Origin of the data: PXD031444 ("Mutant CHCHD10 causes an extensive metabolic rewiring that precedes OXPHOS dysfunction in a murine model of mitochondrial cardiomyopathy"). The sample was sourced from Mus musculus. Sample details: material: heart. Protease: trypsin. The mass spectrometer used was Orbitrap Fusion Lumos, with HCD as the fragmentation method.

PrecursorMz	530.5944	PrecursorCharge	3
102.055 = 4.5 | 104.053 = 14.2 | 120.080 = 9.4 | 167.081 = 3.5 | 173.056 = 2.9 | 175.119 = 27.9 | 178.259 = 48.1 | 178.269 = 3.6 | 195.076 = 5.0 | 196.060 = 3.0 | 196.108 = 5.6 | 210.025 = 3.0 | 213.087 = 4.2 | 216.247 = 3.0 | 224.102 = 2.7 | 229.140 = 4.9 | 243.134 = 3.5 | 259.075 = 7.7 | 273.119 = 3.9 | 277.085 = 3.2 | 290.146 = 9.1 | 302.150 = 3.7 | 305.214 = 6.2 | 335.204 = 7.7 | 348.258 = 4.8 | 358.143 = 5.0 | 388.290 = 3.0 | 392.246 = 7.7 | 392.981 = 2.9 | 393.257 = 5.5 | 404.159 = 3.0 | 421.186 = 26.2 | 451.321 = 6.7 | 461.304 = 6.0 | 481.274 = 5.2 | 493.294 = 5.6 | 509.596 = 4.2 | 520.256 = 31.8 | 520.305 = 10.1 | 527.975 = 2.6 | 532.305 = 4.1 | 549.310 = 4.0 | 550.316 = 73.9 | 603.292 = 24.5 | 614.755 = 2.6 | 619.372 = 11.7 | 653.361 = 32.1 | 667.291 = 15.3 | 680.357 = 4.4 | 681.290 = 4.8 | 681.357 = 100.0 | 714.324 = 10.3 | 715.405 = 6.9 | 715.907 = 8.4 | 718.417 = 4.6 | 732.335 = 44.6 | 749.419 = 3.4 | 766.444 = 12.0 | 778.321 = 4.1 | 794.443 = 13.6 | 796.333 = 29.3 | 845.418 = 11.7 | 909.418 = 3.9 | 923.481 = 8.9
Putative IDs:
- (+304.21)-STGMIEM(+15.99)VMDR, 0.99
Chemical formula: C58[13C]7H113N15[15N]2O22S3
Protein: Myomesin 2 (Myom2, Q14BI5)
Species: Mus musculus
Observed mass: 1588.761 Da
Order taken from the database: none
Annotation:
681.357,b4+
550.316,b3+
732.335,y6-CH4SO+
653.361,a4+
520.256,y4+
796.333,y6+
175.119,y1+
421.186,y3+
603.292,y5-CH4SO+
667.291,y5+
104.053,imm(M)
794.443,b5+
766.444,a5+
845.418,y7-CH4SO+
290.146,y2+
923.481,b6+
259.075,internal EM(+15.99)-H2O
392.246,b1+
305.214,whole tag
493.294,b2+
102.055,imm(E)
532.305,b3-H2O+
778.321,y6-H2O+
909.418,y7+
273.119,y2-NH3+
243.134,internal IE
277.085,internal EM(+15.99)
404.159,y3-NH3+